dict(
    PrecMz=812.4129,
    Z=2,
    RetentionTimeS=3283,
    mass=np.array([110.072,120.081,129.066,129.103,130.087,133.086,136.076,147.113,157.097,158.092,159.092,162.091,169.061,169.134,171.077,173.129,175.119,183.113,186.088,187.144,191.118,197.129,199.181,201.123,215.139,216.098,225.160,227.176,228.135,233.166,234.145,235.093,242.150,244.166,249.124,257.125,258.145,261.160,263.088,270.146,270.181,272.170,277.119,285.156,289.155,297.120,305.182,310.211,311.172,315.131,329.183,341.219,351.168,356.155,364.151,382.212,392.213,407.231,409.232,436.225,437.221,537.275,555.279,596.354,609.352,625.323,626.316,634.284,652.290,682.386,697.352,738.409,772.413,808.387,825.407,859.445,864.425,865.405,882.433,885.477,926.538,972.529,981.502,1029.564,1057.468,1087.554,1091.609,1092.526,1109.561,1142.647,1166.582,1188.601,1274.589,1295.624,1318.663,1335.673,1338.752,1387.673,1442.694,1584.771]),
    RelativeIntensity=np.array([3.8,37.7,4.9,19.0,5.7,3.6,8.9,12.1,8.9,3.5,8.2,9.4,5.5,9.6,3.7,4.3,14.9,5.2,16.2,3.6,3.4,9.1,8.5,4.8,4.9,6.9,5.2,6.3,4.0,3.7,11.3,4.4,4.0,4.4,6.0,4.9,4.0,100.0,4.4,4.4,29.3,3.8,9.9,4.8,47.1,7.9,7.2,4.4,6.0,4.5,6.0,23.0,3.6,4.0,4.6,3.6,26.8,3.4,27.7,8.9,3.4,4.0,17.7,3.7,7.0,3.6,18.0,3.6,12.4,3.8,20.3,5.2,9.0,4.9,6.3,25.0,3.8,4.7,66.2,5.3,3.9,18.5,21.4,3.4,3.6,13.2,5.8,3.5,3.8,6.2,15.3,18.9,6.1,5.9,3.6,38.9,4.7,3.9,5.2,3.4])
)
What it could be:
- (+26)-YVFTDISYSIPHR, probability 80%
Observed mass: 1622.811 Da
Interpreted peaks: 110.07 is immonium H | 120.08 is immonium F | 136.08 is immonium Y | 158.09 is y1-NH3 | 162.09 is a1 | 175.12 is y1 | 261.16 is a2 | 289.16 is b2 | 364.15 is internal-FTD | 409.23 is y3 | 436.23 is b3 | 537.28 is b4 | 609.35 is y5 | 634.28 is b5-H2O | 772.41 is y6 | 859.45 is y7 | 972.53 is y8 | 1087.55 is y9 | 1188.60 is y10 | 1335.67 is y11

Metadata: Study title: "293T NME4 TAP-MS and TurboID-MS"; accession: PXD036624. The sample was prepared from Homo sapiens. Experimental condition: strain: HEK293T; material: cells; treatment: bait: NME4. Peptides were generated by digestion with trypsin. Spectra from Q Exactive HF, fragmentation method HCD.